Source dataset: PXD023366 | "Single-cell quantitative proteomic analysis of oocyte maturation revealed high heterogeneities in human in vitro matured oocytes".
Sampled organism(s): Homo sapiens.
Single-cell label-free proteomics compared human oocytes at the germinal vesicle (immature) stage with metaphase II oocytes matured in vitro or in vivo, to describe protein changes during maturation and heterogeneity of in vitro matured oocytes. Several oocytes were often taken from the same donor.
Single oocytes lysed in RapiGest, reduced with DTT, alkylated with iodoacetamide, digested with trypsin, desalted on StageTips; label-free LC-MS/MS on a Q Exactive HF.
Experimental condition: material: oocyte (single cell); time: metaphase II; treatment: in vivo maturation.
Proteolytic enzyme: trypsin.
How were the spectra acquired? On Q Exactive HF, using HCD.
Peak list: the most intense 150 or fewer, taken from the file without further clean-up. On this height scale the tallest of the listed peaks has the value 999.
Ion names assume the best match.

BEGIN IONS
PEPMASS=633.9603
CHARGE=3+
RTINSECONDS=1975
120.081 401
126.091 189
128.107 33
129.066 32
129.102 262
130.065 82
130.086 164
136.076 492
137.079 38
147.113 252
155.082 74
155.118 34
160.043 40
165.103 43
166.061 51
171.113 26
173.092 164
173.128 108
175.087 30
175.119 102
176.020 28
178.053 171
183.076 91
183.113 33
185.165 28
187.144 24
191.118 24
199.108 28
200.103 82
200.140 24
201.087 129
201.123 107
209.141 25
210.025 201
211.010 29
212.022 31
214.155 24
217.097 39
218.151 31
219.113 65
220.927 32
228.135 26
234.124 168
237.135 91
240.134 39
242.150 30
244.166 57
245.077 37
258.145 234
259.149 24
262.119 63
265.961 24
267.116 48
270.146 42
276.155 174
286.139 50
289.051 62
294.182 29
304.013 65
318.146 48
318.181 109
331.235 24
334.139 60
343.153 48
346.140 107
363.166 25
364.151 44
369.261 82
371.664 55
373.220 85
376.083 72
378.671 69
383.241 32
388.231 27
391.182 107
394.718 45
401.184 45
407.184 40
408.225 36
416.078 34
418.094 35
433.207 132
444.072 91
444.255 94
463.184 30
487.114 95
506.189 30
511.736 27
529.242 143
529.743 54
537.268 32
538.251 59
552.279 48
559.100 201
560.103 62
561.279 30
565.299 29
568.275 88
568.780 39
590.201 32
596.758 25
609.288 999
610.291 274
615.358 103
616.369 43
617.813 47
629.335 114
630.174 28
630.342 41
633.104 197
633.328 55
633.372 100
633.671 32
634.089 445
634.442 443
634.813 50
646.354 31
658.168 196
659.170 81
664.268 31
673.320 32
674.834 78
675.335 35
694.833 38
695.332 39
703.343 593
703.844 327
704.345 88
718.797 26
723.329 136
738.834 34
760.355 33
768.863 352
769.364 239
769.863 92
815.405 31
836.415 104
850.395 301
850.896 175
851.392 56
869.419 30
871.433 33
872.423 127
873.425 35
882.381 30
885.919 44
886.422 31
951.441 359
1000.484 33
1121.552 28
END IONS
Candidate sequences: not identified
Neutral mass: 1898.859 Da